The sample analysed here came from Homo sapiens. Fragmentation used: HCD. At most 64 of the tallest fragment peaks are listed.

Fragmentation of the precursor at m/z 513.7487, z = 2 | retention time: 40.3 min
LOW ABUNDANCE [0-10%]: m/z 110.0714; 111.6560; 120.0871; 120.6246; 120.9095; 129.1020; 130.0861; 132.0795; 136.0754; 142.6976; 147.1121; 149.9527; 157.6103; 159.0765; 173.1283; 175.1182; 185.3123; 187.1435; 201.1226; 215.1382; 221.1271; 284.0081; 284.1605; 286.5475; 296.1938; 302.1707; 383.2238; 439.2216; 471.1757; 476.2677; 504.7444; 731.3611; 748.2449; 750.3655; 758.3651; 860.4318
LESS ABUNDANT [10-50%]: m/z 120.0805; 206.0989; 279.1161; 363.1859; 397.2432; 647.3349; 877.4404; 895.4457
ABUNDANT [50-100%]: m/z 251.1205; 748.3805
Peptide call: MFTGNLSEK (0.99)
Error: -2.3 ppm | Matched intensity: 76% | Bond coverage: 6 of 8 | Organism: Homo sapiens | Neutral mass: 1025.483 Da | Order not fixed by the main ion series: G4-N5, S7-E8
Ions assigned:
* 748.3805 = y(7)
* 251.1205 = a(2)
* 895.4457 = y(8)
* 647.3349 = y(6)
* 120.0805 = immonium F
* 279.1161 = b(2)
* 363.1859 = y(3)
* 877.4404 = y(8)-H2O
* 439.2216 = y(8)-H2O++
* 129.1020 = y(1)-H2O
* 201.1226 = int LS
* 731.3611 = y(7)-NH3
* 130.0861 = y(1)-NH3
* 147.1121 = y(1)
* 504.7444 = precursor-H2O++
* 173.1283 = int LS-CO
* 476.2677 = y(4)
* 159.0765 = int TG